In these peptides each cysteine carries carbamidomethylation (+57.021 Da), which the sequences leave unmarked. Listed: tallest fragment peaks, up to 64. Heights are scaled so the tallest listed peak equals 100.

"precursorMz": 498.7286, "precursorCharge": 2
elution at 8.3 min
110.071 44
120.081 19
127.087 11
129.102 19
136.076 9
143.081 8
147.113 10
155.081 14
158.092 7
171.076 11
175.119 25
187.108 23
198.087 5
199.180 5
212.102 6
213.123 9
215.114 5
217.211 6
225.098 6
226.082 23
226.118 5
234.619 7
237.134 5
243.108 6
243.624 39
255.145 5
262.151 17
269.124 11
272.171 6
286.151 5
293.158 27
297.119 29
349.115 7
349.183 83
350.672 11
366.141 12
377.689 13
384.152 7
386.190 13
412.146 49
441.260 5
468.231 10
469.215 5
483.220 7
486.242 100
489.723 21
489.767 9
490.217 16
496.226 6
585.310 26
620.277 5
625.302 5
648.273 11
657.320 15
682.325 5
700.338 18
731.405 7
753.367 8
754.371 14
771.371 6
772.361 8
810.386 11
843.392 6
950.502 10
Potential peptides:
1) [Gln->pyro-Glu]-QNADVHSSR, 99%
Share of listed intensity explained: 67%
Bonds covered: 7 of 8
Protein: Ribosomal protein l24 (A0A0F7SYS0)
Taxon: Phaffia rhodozyma
Peaks accounted for:
175.119: y1+
262.151: y2+
349.183: y3+
486.242: y4+
243.624: y4++
585.310: y5+
293.158: y5++
700.338: y6+
350.672: y6++
771.371: y7+
386.190: y7++
226.082: b2+
297.119: b3+
412.146: b4+
648.273: b6+
158.092: y1-NH3+
468.231: y4-H2O+
469.215: y4-NH3+
234.619: y4-H2O++
682.325: y6-H2O+
753.367: y7-H2O+
198.087: a2+
269.124: a3+
384.152: a4+
620.277: a6+
489.723: p-H2O++
490.217: p-NH3++
225.098: internal HS
237.134: internal VH
110.071: immonium H

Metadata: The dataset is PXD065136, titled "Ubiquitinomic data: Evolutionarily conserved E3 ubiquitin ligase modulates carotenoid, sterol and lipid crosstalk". The origin of the sample is Phaffia rhodozyma. Experimental condition: strain: CBS 6938; material: cells; time: 12 h culture; extract: K-ε-GG ubiquitin remnant peptide enrichment. Protein cleavage by trypsin. Instrument = Q Exactive HF-X; fragmentation = HCD.